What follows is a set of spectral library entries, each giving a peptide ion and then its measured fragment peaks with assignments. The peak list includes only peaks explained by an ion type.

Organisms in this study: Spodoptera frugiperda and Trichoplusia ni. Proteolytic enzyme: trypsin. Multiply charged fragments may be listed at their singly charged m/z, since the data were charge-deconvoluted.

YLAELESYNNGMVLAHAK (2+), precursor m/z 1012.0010
110.072 | 27 = imm. H
129.103 | 9 = y1-H2O
130.087 | 4 = y1-NH3
136.076 | 94 = imm. Y
147.113 | 7 = y1
157.134 | 6 = int. LA-CO
173.092 | 6 = int. AE-CO
181.110 | 6 = int. AH-CO
185.129 | 15 = int. LA
199.072 | 5 = int. ES-H2O
201.087 | 41 = int. AE
201.125 | 3 = y2-NH3
209.104 | 35 = int. AH
213.160 | 3 = int. VL
215.139 | 12 = int. EL-CO
217.082 | 4 = int. ES
218.150 | 17 = y2
225.123 | 7 = int. EL-H2O
243.134 | 22 = int. EL
249.160 | 86 = a2
277.155 | 100 = b2
280.141 | 8 = int. AHA
314.171 | 52 = int. LAE
322.188 | 10 = int. LAH
337.198 | 4 = y3-H2O
348.192 | 44 = b3
355.209 | 56 = y3
426.247 | 49 = y4
443.214 | 6 = int. AELE
449.241 | 17 = a4
459.228 | 5 = b4-H2O
477.235 | 27 = b4
539.331 | 35 = y5
590.320 | 4 = b5
638.398 | 17 = y6
769.445 | 4 = y7
826.461 | 17 = y8
923.474 | 4 = y9-NH3
940.504 | 15 = y9
1037.523 | 9 = y10-NH3
1054.545 | 25 = y10
1200.575 | 5 = y11-NH3
1217.607 | 22 = y11
1287.610 | 14 = y12-NH3
1304.643 | 48 = y12
1415.684 | 3 = y13-H2O
1416.663 | 12 = y13-NH3
1433.686 | 32 = y13
1529.745 | 5 = y14-NH3
1546.769 | 18 = y14
How sure: 99%

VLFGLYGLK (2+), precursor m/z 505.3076
120.081 | 46 = imm. F
129.102 | 18 = y1-H2O
130.086 | 10 = y1-NH3
136.076 | 49 = imm. Y
143.118 | 4 = int. GL-CO
147.113 | 25 = y1
171.112 | 2 = int. GL
177.102 | 2 = int. FG-CO
185.165 | 100 = a2
205.097 | 7 = int. FG
213.159 | 26 = b2
221.092 | 3 = int. YG
233.164 | 9 = int. LF-CO
242.186 | 2 = y2-H2O
260.196 | 12 = y2
261.160 | 4 = int. LF
317.218 | 30 = y3
318.181 | 14 = int. LFG
334.176 | 7 = int. GLY
391.197 | 9 = int. GLYG
480.282 | 25 = y4
593.365 | 8 = y5
650.387 | 32 = y6
797.454 | 64 = y7
910.538 | 11 = y8
How sure: 99%